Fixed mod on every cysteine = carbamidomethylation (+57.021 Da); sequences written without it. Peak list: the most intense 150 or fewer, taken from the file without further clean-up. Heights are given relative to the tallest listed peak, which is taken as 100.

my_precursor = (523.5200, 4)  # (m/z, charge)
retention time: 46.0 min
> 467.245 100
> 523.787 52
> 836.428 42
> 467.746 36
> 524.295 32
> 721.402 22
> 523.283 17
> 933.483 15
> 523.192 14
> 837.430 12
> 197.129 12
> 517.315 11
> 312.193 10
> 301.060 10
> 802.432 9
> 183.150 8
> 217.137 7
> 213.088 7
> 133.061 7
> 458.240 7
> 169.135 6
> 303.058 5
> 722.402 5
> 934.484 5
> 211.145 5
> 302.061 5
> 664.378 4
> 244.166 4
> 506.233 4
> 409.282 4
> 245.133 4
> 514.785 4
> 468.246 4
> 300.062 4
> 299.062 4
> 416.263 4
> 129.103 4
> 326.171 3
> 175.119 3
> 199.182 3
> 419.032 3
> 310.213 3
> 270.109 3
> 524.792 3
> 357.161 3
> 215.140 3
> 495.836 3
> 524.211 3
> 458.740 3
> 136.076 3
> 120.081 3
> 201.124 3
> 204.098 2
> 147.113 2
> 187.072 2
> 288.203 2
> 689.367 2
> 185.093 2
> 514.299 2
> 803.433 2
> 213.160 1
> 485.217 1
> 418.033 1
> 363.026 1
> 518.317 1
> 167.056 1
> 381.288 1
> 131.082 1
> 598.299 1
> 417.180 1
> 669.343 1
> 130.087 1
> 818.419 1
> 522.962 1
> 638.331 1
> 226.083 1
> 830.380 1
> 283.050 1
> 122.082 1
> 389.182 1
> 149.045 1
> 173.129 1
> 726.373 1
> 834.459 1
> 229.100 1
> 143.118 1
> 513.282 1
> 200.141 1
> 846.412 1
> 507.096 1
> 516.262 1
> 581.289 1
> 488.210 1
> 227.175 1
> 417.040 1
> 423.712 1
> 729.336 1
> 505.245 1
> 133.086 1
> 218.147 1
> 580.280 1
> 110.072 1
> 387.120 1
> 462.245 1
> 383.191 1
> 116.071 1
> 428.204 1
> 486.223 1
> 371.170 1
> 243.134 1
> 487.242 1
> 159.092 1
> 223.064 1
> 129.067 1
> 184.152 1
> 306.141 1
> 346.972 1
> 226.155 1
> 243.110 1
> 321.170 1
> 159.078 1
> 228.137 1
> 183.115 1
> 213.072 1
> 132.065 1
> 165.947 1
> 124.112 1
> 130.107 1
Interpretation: ADFSGNPLSRLPDGFTQLR (confidence 0.90)
Modified residues: none
Calculated monoisotopic mass: 2090.0545 Da
Bond coverage: 9 of 18
From protein: Protein scribble homolog (SCRIB, Q14160)
Residues: 110-128
Taxon: Homo sapiens
Order taken from the database: A1-D2, F3-L11
Ion assignments: [(175.119, "y1"), (288.203, "y2"), (416.263, "y3"), (517.315, "y4"), (664.378, "y5"), (721.402, "y6"), (836.428, "y7"), (933.483, "y8"), (467.245, "y8^2+"), (187.072, "b2"), (818.419, "y7-18"), (458.240, "y8-18^2+"), (514.785, "y9-18^2+"), (159.078, "a2"), (173.129, "internal-LS-28"), (183.115, "internal-LS-18"), (183.150, "internal-PL-28"), (185.093, "internal-PD-28"), (201.124, "internal-LS"), (211.145, "internal-PL"), (213.088, "internal-PD"), (270.109, "internal-PDG"), (326.171, "internal-LPD"), (383.191, "internal-LPDG"), (417.180, "internal-PDGF"), (120.081, "imm. F"), (184.152, "internal-PL-28 iso1"), (458.740, "y8-18^2+ iso1"), (467.746, "y8^2+ iso1"), (468.246, "y8^2+ iso2"), (518.317, "y4 iso1"), (722.402, "y6 iso1"), (837.430, "y7 iso1"), (934.484, "y8 iso1")]

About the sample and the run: Origin (species): Homo sapiens. These are HCD spectra.